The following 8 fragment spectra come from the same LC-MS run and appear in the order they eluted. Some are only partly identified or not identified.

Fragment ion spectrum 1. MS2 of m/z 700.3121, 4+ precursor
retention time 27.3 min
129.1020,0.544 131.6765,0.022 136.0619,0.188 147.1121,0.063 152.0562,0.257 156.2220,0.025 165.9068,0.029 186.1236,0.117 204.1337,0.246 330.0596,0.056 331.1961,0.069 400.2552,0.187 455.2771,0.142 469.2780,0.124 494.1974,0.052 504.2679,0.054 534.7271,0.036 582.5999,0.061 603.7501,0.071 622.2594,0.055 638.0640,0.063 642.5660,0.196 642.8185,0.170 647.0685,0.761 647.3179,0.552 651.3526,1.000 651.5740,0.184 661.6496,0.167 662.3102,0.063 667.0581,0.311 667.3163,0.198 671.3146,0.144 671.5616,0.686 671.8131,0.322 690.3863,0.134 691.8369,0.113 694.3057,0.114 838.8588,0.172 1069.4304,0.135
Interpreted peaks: nothing assigned
Leading candidate: no confident match

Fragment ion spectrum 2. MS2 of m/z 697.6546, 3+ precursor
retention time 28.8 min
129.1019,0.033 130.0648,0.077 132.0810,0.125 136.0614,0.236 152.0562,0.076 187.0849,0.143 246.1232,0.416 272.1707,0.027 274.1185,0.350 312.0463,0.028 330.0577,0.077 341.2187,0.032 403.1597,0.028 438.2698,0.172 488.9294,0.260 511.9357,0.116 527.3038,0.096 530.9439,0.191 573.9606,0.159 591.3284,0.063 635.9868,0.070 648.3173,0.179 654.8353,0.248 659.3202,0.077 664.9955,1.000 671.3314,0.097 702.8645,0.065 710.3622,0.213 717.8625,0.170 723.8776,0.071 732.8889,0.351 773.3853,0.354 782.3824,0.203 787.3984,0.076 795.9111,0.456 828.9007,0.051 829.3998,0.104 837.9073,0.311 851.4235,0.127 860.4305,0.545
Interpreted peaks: nothing assigned
Leading candidate: unknown

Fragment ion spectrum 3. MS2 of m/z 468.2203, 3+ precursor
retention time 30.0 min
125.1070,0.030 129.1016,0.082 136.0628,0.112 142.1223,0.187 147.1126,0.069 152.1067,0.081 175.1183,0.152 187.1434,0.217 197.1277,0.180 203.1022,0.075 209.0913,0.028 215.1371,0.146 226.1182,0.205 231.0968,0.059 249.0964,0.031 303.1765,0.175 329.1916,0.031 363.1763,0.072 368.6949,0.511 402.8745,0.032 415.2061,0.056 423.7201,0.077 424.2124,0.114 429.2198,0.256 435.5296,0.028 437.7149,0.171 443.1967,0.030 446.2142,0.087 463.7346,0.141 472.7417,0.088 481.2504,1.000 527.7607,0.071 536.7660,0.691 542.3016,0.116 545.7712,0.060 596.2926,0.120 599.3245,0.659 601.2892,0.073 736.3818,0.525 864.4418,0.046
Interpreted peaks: nothing assigned
Leading candidate: unidentified

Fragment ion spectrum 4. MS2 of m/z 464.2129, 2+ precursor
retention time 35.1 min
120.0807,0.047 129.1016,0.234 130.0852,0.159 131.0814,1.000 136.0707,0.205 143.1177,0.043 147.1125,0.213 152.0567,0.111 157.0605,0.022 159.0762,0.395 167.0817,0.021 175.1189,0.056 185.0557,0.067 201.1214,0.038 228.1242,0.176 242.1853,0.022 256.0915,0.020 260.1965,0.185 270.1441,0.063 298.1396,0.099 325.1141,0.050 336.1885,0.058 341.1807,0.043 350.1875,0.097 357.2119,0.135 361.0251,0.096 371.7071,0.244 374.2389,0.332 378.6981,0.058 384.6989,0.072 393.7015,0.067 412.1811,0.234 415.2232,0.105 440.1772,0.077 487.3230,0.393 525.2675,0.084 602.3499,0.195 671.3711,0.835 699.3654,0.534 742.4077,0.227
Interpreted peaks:
147.1125: y1 +K
260.1965: y2 +L
374.2389: y3 +N
487.3230: y4 +I
602.3499: y5 +D
159.0762: b2 +SA
129.1016: y1-18
130.0852: y1-17
242.1853: y2-18
357.2119: y3-17
671.3711: y6-98
336.1885: y6-98^2+
742.4077: y7-98
371.7071: y7-98^2+
412.1811: y7-17^2+
131.0814: a2
415.2232: prec-98^2+
Leading candidate: SAS(ph)DINLK
How sure: 0.99

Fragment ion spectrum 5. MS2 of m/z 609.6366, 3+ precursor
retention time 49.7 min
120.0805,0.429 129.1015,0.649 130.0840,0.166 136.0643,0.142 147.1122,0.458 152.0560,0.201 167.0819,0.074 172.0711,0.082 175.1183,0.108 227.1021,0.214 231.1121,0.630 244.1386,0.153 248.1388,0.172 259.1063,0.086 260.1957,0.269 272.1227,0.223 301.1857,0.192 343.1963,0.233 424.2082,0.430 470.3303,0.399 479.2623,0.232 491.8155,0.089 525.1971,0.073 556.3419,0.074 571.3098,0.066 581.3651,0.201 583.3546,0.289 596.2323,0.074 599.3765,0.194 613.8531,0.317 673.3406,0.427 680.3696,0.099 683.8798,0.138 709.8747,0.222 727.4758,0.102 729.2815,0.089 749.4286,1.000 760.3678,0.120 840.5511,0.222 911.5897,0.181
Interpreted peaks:
147.1122: y1 +K
260.1957: y2 +I
470.3303: y4 +PI
599.3765: y5 +E
727.4758: y6 +K
840.5511: y7 +L
911.5897: y8 +A
491.8155: y9^2+ +A
556.3419: y10^2+ +E
613.8531: y11^2+ +D
129.1015: y1-18
130.0840: y1-17
581.3651: y5-18
683.8798: y13-98^2+
259.1063: b2-17
248.1388: a2
272.1227: internal EAA
120.0805: imm F
Leading candidate: QFSS(ph)ADEAALKEPIIK
How sure: 0.90
Runners-up: QFS(ph)SADEAALKEPIIK [0.10]

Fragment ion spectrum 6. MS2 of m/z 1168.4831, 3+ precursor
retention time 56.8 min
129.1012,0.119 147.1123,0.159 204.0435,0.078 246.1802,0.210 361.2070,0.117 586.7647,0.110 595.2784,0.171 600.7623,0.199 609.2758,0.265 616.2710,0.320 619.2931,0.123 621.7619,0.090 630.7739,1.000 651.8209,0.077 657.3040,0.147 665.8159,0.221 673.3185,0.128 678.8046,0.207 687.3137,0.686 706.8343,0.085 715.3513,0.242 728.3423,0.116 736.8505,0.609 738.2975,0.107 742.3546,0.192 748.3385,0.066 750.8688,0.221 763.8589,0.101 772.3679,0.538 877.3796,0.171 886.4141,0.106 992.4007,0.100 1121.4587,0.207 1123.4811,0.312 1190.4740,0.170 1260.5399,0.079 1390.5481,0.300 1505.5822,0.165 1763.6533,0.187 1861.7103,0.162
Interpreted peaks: nothing assigned
Leading candidate: unassigned

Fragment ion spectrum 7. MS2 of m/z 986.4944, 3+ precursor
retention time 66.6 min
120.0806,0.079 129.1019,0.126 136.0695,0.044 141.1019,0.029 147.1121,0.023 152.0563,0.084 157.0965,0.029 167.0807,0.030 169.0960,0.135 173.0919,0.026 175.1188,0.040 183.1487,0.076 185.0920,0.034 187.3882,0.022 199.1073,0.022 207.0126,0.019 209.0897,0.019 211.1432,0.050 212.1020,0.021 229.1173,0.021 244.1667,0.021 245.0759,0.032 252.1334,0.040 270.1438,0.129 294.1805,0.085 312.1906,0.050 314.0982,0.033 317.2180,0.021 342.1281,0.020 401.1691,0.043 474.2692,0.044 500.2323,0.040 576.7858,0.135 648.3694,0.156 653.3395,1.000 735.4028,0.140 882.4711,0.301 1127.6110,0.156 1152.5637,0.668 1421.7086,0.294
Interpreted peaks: nothing assigned
Leading candidate: unassigned

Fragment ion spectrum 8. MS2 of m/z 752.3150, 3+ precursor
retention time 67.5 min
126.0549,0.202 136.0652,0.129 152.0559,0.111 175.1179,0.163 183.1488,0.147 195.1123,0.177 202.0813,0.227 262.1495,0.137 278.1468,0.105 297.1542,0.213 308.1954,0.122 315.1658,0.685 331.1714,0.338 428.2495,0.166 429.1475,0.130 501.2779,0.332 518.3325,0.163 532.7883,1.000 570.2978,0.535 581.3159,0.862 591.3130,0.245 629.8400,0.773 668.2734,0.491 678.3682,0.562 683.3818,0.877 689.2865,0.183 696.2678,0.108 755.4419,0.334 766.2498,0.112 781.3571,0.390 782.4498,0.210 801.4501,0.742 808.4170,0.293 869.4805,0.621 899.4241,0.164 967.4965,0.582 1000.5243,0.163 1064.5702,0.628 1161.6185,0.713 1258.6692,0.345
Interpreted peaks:
175.1179: y1 +R
262.1495: y2 +S
429.1475: y3 +S(ph)
766.2498: y6 +S(ph)GI
202.0813: b2 +NS
315.1658: b3 +L
428.2495: b4 +L
331.1714: y3-98
501.2779: y5-98
668.2734: y6-98
781.3571: y7-98
297.1542: b3-18
Leading candidate: NSLLAGGDDDTMSVIS(ph)GIS(ph)SR
How sure: 0.85
Runners-up: NSLLAGGDDDTMSVIS(ph)GISS(ph)R [0.05]

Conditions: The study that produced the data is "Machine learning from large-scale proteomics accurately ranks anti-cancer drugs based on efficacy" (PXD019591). Organism: Homo sapiens. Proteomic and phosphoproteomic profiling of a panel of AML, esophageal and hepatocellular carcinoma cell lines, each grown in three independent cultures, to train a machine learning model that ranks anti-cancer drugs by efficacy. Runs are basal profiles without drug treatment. The sample: material: cancer cell line. The digestion used trypsin. For these measurements the instrument was Q Exactive Plus.